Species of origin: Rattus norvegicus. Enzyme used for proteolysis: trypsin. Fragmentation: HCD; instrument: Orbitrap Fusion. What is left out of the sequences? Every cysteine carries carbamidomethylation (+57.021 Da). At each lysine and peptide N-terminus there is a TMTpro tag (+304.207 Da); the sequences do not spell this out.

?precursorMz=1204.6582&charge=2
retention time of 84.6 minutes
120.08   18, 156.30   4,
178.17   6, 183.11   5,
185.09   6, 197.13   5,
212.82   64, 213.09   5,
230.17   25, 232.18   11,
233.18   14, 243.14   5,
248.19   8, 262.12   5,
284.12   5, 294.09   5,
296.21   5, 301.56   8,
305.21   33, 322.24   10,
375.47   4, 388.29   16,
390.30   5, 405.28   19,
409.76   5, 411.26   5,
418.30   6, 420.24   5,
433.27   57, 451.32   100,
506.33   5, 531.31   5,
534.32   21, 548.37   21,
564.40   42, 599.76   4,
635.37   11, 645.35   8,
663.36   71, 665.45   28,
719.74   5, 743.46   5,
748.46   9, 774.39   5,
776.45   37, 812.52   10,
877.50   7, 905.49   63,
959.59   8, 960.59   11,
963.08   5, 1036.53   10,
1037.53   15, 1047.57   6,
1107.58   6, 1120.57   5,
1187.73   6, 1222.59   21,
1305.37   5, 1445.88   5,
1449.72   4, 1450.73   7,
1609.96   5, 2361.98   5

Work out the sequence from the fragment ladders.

At charge 2+, a precursor m/z of 1204.6582 gives a neutral mass of 2407.302 Da.

Stepping through the y ions from the C-terminus, beginning from water plus a proton (19.018):
y1 451.32: +432.30 = K(+304.21)
y2 564.40: +113.08 = L/I
y3 665.45: +101.05 = T
y4 812.52: +147.07 = F
y5 959.59: +147.07 = F
From the final y ion to the full peptide (MH+): 1448.72 = an unresolved gap

From a start of one proton (1.007), the b ions read from the N-terminal end:
b1 433.27: +432.26 = Q with the terminal +304.21
b2 534.32: +101.05 = T
b3 663.36: +129.04 = E
b4 776.45: +113.09 = L/I
b5 905.49: +129.04 = E
b6 1036.53: +131.04 = M
b7 1107.58: +71.05 = A
b8 1222.59: +115.01 = D
b10 1449.72: +227.13 = a gap consistent with A + R, or L/I + N, or Q + V

Putting the steps together: QTELEMAD[227.13 Da]FFTLK. This is not a full sequence. Leu and Ile weigh the same, so both are written L.

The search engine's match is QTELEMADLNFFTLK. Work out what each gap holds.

Gap 227.13 -> LN (227.127)
Total: 2407.295 Da calculated, 2407.302 Da from the precursor.

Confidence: confident
Ions assigned: y1 = 451.32, b3 = 663.36, b5 = 905.49, b1 = 433.27, y2 = 564.40, b4 = 776.45, cleaved tag = 305.21, y3 = 665.45, b2 = 534.32, b8 = 1222.59, a1 = 405.28, imm. F = 120.08, a3 = 635.37, b6 = 1036.53, y4 = 812.52, a4 = 748.46, y5 = 959.59, b3-H2O = 645.35, b10 13C = 1450.73, a5 = 877.50, b7 = 1107.58, int. NF = 262.12, a2 = 506.33, int. EL = 243.14, b10 = 1449.72